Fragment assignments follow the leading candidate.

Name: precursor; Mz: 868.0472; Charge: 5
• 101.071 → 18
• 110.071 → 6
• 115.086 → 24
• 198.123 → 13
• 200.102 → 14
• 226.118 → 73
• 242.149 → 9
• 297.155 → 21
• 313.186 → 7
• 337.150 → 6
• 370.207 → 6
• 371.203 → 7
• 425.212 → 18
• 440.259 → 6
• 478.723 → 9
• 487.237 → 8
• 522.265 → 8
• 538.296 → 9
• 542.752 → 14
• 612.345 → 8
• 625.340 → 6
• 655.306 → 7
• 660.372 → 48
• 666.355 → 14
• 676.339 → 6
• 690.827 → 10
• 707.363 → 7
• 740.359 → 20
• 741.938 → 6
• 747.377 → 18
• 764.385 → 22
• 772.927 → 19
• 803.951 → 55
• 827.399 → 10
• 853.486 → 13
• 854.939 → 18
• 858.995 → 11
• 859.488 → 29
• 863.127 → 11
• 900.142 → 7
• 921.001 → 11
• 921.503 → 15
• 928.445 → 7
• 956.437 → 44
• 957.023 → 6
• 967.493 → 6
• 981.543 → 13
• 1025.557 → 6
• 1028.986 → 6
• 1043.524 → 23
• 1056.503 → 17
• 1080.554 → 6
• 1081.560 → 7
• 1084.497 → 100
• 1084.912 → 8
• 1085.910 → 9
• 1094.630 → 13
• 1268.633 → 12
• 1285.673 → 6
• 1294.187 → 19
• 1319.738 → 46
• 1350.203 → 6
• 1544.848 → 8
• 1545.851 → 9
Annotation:
ion	m/z
y3+ +SHK	371.203
y5+ +LQ	612.345
y7+ +LQ	853.486
y8+ +Q	981.543
y9+ +L	1094.630
y11+ +PQ	1319.738
y11++	660.372
y13+ +PQ	1544.848
y13++	772.927
y16++ +PAQ	921.001
y23++	1294.187
y23+++	863.127
y29+++	1084.912
b4+	440.259
b6+ +GQ	625.340
b7+ +D	740.359
b8+ +S	827.399
b9+ +E	956.437
b9++	478.723
b10+ +Q	1084.497
b10++	542.752
b12++ +PQ	655.306
b13++ +A	690.827
y23-NH3++	1285.673
a9+	928.445
a10+	1056.503
internal-QP-CO	198.123
internal-QA	200.102
internal-QP	226.118
internal-QL	242.149
internal-PQA	297.155
internal-AQL	313.186
internal-QLQ	370.207
internal-QPQA	425.212
internal-PAQPQ	522.265
internal-PQAQL	538.296
internal-PQAQLQ	666.355
internal-PEAQLH	676.339
Imm-Q	101.071
Imm-H	110.071
y16++ isotope	921.503
y13+ isotope	1545.851
First choice: SPVRGQDSEQPQAQLQPEAQLHAPAQPQPQLQLQLQSHK [0.90]
Mods: none
Molecular formula: C186H299N59O61
Monoisotopic mass: 4335.2108 Da
Bonds covered: 17 of 38
Protein match: Bromodomain adjacent to zinc finger domain protein 2A (BAZ2A, Q9UIF9)
Protein positions: 1207-1245
Protein's organism: Homo sapiens
Order taken from the database: S1-R4, G5-Q6, P11-Q12, Q14-Q16, P17-A23, P24-Q26, P27-Q28, P29-Q30, L33-Q34, L35-Q36, S37-K39

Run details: The specimen is from Homo sapiens. Recorded for this sample: strain: HEK293; material: cells; extract: total proteome; method: SILAC labelling; fraction: 09. Proteins were digested with trypsin. Frag. method: HCD.